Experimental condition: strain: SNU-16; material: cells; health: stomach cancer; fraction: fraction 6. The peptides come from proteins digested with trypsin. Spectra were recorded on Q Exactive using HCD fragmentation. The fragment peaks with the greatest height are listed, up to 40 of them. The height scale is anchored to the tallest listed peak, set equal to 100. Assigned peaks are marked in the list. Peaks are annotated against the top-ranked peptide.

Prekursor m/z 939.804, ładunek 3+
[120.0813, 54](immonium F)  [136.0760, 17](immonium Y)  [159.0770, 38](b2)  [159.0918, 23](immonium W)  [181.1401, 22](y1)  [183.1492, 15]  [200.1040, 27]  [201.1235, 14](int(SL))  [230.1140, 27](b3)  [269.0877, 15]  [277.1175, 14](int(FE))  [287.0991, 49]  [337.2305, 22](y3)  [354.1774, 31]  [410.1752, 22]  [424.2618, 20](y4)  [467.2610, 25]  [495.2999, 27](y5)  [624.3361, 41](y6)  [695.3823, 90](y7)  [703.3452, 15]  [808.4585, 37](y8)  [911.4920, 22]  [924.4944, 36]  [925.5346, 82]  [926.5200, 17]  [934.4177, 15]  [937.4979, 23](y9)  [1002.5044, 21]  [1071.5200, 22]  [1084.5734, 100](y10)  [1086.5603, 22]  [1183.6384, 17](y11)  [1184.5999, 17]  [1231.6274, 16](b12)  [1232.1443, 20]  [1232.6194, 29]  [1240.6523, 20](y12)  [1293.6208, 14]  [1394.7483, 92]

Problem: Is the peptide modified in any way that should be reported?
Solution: The answer is yes: a heavy SILAC label on R28.

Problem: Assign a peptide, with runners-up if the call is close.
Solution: SAAPGSLGYQWLSDGSGVFEIAEASGVR[Label:13C(6)]
Est. probability: 0.99

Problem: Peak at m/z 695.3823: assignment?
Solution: m/z 695.3823 corresponds to y7, i.e. the last 7 residues (AEASGVR), charge 1+.

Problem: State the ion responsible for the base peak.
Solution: The peak at m/z 1084.5734 comes from y10, that is, the last 10 residues (FEIAEASGVR), charge 1+.

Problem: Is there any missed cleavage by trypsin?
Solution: No site was missed.